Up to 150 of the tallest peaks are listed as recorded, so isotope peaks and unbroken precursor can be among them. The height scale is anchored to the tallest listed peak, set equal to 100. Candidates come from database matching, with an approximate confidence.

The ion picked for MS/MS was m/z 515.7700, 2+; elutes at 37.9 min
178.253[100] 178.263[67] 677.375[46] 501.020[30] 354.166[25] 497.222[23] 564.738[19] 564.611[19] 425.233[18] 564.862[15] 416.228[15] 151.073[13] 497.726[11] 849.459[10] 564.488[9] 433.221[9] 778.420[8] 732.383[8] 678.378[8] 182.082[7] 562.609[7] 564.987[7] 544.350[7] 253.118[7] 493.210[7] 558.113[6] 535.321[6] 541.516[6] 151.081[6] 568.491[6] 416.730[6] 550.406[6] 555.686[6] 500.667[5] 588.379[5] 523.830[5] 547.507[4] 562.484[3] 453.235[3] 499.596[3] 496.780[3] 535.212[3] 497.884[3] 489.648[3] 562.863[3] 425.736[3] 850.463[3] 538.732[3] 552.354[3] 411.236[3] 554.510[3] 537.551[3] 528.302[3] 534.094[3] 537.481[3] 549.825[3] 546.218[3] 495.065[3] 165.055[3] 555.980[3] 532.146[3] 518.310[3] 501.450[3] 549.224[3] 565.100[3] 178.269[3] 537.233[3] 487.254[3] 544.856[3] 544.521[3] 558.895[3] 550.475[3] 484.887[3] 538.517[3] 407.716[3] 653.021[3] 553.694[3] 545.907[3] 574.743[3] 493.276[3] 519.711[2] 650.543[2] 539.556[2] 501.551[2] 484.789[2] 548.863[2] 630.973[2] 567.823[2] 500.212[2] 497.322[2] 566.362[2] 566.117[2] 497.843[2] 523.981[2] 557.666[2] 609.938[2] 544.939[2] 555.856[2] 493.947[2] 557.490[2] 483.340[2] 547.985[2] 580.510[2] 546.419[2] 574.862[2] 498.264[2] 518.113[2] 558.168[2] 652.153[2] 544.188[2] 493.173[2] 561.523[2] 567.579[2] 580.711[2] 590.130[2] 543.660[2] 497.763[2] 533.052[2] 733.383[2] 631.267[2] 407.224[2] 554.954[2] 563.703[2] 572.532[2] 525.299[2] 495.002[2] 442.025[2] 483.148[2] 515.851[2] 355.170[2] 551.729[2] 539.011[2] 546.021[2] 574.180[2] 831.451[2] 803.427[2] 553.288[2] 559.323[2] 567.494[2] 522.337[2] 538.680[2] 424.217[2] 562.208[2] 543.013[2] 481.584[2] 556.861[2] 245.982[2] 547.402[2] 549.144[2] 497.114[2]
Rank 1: QHQLAVTAY - very likely
Calculated monoisotopic mass: 1029.5243 Da
Matched intensity: 20%
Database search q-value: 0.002
Protein: Eukaryotic translation initiation factor 3 subunit A (EIF3A, Q14152)
Taxon: Homo sapiens
Residues whose order the peaks leave open: Q1-A5
Labelled peaks: b_6 677.375 | y_3 354.166 | b_8^2 425.233 | b_8-18^2 416.228 | b_8 849.459 | b_7 778.420 | b_6 M+1 678.378 | y_1 182.082 | y_2 253.118 | b_8-18^2 M+1 416.730 | y_4 453.235 | b_8^2 M+1 425.736 | b_8 M+1 850.463 | y_3 M+1 355.170 | b_8-18 831.451

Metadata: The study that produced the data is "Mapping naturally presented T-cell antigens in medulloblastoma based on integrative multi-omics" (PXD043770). Sampled organism(s): Homo sapiens. Sample details: material: brain tumor tissue; clinical group: medulloblastoma; extract: HLA class I immunoprecipitation (W6/32). Protease: none. The instrument in this experiment was Orbitrap Fusion Lumos; ions were fragmented by CID.